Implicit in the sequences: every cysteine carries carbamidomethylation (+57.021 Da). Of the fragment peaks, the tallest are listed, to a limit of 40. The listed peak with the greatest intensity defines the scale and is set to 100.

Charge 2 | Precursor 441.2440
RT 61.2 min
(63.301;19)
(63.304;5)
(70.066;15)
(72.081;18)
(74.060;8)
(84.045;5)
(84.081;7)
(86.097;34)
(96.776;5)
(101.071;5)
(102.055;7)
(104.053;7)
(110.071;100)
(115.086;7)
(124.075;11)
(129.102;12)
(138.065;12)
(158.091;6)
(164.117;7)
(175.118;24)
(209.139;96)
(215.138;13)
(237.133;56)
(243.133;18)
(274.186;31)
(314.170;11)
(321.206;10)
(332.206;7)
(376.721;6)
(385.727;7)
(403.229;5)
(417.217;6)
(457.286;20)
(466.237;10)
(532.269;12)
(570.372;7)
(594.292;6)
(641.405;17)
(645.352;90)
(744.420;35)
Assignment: HVLEEVR [99%]
Modifications: none
Precursor error: -3.6 ppm
Intensity explained: 71%
Cleavages seen: 6 of 6
Identified fragments: {"imm. H": 110.071, "a2": 209.139, "y5": 645.352, "b2": 237.133, "y6": 744.420, "imm. L/I": 86.097, "y2": 274.186, "y1": 175.118, "imm. V": 72.081, "internal-LE": 243.133, "internal-LE-CO": 215.138, "y4": 532.269, "imm. E": 102.055, "b3-H2O": 332.206, "y1-NH3": 158.091, "imm. E-H2O": 84.045, "y3": 403.229}

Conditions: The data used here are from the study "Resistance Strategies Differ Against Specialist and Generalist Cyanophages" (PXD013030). The sample: organism: Synechococcus; treatment: cyanophage infection. Proteins were digested with trypsin. The fragmentation method was HCD, and the measurements were made on Q Exactive.